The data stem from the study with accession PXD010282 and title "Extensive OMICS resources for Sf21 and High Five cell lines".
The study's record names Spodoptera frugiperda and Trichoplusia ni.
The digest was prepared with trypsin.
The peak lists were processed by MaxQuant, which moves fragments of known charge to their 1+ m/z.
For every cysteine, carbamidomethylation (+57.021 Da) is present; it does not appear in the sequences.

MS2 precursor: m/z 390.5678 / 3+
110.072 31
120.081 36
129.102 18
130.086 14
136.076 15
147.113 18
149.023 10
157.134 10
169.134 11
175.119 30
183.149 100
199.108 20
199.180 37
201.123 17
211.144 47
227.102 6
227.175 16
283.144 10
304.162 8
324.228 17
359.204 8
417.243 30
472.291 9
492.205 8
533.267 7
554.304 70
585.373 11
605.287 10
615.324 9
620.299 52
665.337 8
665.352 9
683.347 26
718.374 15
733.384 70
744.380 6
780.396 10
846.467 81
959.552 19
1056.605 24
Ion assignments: [(129.102, "y_1-H2O"), (130.086, "y_1-NH3"), (147.113, "y_1"), (183.149, "a_2"), (199.180, "internal IL-CO"), (201.123, "internal LS"), (211.144, "b_2"), (227.175, "internal IL"), (324.228, "b_3"), (533.267, "y_4"), (620.299, "y_5"), (733.384, "y_6"), (846.467, "y_7"), (959.552, "y_8"), (1056.605, "y_9")]
Best match: IPILLSDRDK
Certainty: 0.99
PTMs: none; Elemental formula: C52H92N14O16; Neutral mass: 1168.682 Da